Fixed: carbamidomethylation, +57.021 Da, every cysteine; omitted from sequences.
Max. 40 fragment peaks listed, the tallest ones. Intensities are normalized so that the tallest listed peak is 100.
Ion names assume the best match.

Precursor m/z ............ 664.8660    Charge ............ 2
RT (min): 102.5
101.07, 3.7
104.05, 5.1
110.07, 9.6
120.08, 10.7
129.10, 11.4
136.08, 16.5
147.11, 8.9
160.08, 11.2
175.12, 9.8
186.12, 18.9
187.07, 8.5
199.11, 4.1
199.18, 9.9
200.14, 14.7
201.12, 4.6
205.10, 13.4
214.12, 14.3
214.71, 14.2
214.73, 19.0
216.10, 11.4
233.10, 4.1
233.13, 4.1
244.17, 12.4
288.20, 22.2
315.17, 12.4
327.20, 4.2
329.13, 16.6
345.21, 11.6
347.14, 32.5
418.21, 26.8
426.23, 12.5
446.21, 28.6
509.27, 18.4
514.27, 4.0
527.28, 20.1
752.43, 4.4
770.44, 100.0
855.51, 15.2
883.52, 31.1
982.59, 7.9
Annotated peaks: y1 (147.11), y2 (244.17), y3 (345.21), y7 (770.44), y8 (883.52), y9 (982.59), b2 (233.10), b3 (347.14), b4 (446.21), y1-H2O (129.10), y3-H2O (327.20), y7-H2O (752.43), b3-H2O (329.13), a2 (205.10), a4 (418.21), int(NV-CO) (186.12), int(PT) (199.11), int(NV) (214.12), int(TN) (216.10), int(TNV) (315.17), int(IPTN) (426.23), int(PTNLT) (527.28), imm(M) (104.05)
Putative peptide: MTNVIPTNLTPK (confidence 99%)
Molecular formula: C58H101N15O18S; Error: +0.4 ppm; Intensity explained: 68%; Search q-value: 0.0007; Neutral mass: 1327.717 Da; Order taken from the database: M1-T2, P6-L9

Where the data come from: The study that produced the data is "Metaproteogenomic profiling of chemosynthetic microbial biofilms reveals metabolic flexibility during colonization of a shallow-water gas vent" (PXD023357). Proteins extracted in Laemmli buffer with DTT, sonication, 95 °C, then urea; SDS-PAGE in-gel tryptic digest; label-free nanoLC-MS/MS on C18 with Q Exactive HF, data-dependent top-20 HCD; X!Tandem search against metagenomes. Enzyme: trypsin.